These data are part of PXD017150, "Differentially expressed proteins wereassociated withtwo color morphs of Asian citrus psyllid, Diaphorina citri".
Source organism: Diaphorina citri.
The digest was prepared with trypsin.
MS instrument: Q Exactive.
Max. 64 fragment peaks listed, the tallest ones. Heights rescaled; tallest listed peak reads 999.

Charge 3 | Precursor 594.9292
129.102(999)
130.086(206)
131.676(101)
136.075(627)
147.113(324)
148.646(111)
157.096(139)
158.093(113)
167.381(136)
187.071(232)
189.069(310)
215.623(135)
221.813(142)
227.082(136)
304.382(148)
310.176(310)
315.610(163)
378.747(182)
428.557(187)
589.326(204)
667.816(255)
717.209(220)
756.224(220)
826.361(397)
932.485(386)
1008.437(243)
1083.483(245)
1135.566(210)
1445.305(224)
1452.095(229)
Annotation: y(1)-H2O = 129.102, y(1)-NH3 = 130.086, imm Y = 136.075, y(1) = 147.113, b(2) = 189.069, y(2) = 310.176, y(11)^2 = 667.816, y(14)^2 = 826.361
ID: MGEMGAAKEEEYFYK 90%
PTMs: none | Monoisotopic mass: 1781.7641 Da | Share of listed intensity explained: 45% | Bonds covered: 5 of 14 | Source protein: ATP synthase F1 subunit epsilon (LOC103517300, A0A1S3DF84) | Protein positions: 50-64 | Species: Diaphorina citri | Order not fixed by the main ion series: E3-M4, G5-F13